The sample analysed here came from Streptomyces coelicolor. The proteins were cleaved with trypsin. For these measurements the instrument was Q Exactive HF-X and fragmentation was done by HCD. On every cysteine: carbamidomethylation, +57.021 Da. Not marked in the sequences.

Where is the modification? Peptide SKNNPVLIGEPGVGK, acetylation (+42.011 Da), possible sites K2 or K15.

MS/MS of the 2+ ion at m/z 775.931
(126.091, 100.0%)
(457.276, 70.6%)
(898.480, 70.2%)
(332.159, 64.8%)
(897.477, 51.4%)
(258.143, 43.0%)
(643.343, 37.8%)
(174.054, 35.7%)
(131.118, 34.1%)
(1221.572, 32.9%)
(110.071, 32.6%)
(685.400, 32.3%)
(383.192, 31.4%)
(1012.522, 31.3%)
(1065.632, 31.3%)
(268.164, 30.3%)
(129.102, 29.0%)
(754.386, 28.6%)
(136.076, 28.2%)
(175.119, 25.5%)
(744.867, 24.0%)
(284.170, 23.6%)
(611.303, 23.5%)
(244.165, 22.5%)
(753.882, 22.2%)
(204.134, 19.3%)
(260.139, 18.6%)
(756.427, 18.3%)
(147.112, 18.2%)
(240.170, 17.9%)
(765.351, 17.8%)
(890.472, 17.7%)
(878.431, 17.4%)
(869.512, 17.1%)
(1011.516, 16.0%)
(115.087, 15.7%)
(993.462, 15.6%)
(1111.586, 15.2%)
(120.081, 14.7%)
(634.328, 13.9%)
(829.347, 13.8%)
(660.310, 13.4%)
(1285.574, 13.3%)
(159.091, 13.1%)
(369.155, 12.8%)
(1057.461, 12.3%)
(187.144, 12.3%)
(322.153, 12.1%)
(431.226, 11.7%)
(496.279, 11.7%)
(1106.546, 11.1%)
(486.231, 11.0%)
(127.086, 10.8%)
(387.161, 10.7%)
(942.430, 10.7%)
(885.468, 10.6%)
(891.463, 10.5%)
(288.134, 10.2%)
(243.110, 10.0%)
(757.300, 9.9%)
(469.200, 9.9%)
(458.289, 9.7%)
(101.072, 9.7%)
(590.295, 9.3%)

The site is K2, that is, SK[Acetyl]NNPVLIGEPGVGK. Ion evidence (b2 at 258.143, y5 at 457.276 and y7 at 643.343) fits K2, not K15.

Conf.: 99%
Interpreted peaks:
147.112,y1
204.134,y2
457.276,y5
643.343,y7
756.427,y8
869.512,y9
1065.632,y11
258.143,b2
486.231,b4
129.102,y1-H2O
469.200,b4-NH3
126.091,immonium K(ac)-NH3